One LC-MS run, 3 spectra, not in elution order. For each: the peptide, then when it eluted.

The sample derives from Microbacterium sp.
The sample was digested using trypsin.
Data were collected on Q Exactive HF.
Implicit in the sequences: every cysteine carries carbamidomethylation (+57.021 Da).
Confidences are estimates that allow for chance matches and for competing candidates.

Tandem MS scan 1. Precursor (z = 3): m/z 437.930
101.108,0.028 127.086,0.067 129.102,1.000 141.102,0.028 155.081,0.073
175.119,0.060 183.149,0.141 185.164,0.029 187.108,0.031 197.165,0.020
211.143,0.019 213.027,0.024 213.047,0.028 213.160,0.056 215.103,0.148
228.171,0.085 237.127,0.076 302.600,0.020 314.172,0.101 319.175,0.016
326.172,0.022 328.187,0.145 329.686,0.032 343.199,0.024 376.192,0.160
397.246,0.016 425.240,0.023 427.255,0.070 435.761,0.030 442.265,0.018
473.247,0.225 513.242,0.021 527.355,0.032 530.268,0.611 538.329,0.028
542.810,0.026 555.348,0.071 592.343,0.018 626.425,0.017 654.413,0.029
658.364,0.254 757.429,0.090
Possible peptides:
- KVDVLVKGPGSGR | firm
Peaks accounted for:
175.119 → y1
319.175 → y3
376.192 → y4
473.247 → y5
237.127 → y5^2+
530.268 → y6
658.364 → y7
329.686 → y7^2+
757.429 → y8
435.761 → y9^2+
542.810 → y11^2+
592.343 → y12^2+
228.171 → b2
343.199 → b3
442.265 → b4
555.348 → b5
654.413 → b6
513.242 → y6-NH3
211.143 → b2-NH3
326.172 → b3-NH3
425.240 → b4-NH3
538.329 → b5-NH3
101.108 → a1
527.355 → a5
626.425 → a6
127.086 → int(GP-CO)
155.081 → int(GP)
185.164 → int(VL-CO)
187.108 → int(VD-CO)
213.160 → int(VL)
215.103 → int(VD)
314.172 → int(VDV)
328.187 → int(DVL)
427.255 → int(VDVL)
Retention time: 27.0 min

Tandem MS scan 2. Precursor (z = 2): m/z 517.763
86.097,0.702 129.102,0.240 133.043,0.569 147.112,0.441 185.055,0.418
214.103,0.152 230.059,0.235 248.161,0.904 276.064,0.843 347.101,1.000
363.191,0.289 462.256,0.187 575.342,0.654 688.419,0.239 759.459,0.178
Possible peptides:
- CDALLVDTK | firm
Peaks accounted for:
147.112 → y1
248.161 → y2
363.191 → y3
462.256 → y4
575.342 → y5
688.419 → y6
759.459 → y7
276.064 → b2
347.101 → b3
129.102 → y1-H2O
133.043 → a1
86.097 → Imm-L/I
Retention time: 46.4 min

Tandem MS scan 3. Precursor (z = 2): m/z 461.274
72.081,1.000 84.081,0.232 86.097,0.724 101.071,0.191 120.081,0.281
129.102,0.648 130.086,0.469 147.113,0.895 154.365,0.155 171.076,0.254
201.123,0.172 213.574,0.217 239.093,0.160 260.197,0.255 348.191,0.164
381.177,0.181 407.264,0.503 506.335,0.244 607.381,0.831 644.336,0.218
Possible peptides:
- QSVTVFLK | firm
Peaks accounted for:
147.113 → y1
260.197 → y2
407.264 → y3
506.335 → y4
607.381 → y5
129.102 → y1-H2O
130.086 → y1-NH3
644.336 → b6-H2O
101.071 → a1
201.123 → int(VT)
348.191 → int(TVF)
72.081 → Imm-V
84.081 → Imm-K-NH3
86.097 → Imm-L/I
120.081 → Imm-F
Retention time: 60.1 min